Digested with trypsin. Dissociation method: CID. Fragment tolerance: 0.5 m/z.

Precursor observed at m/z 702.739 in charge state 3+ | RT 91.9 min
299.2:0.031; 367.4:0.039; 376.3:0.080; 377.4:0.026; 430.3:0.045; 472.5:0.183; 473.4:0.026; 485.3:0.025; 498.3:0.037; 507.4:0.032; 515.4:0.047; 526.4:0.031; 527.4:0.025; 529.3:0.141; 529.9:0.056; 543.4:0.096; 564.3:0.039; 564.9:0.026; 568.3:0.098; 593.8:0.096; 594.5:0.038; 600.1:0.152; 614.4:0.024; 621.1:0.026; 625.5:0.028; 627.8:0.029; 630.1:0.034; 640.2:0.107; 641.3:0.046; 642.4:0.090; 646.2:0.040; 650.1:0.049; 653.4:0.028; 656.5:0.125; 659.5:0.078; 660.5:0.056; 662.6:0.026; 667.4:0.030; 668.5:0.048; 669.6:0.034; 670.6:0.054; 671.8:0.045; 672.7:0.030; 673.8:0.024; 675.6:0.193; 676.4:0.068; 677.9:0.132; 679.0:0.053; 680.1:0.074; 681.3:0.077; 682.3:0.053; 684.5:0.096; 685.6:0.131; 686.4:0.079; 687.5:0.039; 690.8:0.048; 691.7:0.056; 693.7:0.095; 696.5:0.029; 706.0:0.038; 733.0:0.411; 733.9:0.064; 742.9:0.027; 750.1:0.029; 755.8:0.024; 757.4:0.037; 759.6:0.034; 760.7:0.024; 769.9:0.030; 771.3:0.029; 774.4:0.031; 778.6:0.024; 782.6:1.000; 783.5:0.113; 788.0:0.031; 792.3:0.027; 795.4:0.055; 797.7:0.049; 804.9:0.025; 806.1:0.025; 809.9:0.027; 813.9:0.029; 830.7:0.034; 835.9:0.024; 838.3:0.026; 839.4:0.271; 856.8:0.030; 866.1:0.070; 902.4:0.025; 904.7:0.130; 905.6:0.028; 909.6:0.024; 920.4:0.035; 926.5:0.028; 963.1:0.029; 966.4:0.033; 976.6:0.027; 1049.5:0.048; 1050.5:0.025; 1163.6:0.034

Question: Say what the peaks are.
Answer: {"b3": 299.2, "y1": 376.3, "y1 iso1": 377.4, "b4": 430.3, "y4++": 472.5, "y5++": 529.3, "b5": 543.4, "y6++": 593.8, "y12-H2O+++": 640.2, "b6": 642.4, "y7++": 675.6, "y8++": 733.0, "b7": 757.4, "y9++": 782.6, "y10++": 839.4, "y11++": 904.7, "b9": 1049.5, "b9 iso1": 1050.5, "b10": 1163.6}

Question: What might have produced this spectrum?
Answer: LGQMIVDYENPLK(tmt)K(tmt)
Probability correct: 0.99

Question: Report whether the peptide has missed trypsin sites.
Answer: No cut occurred after K13, so the count is 1.

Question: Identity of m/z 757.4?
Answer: The signal at m/z 757.4 is annotated b7: the first 7 residues (LGQMIVD), charge 1+.

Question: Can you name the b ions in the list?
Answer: b3, b4, b5, b6, b7, b9 and b10.